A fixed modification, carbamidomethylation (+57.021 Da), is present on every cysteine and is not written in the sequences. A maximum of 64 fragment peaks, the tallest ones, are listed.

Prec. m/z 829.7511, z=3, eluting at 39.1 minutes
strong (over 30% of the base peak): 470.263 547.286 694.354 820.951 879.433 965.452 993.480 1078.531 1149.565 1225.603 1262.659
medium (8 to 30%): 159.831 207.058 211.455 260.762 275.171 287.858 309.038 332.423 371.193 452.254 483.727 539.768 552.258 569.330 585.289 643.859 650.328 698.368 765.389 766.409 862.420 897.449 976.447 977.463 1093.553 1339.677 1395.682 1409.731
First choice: GHLDNISNNLFLGVNNAFGSQAGK
Confidence in the match: 99%
Modifications: none
Theoretical neutral mass: 2486.2302 Da
Mass error: +0.5 ppm
Share of listed intensity explained: 67%
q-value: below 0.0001
Order not shown by the fragments: G1-I6, S7-N9, G19-Q21, A22-K24
Peak assignments: y3 at 275.17; b10++ at 539.77; y6 at 547.29; b6 at 650.33; y7 at 694.35; b13++ at 698.37; y8 at 765.39; y9-NH3 at 862.42; y9 at 879.43; b17++ at 897.45; b9 at 965.45; y10-NH3 at 976.45; y10 at 993.48; b10 at 1078.53; y12 at 1149.57; b11 at 1225.60; y13 at 1262.66; b13 at 1395.68; y14 at 1409.73

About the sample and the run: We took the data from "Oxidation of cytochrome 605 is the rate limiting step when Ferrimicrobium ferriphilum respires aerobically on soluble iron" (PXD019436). Species: Ferrimicrobium acidiphilum DSM 19497. Recorded for this sample: strain: DSM 19497; material: cells. The peptides come from proteins digested with trypsin. The peptide ions were fragmented by HCD; the mass spectrometer was Orbitrap Fusion.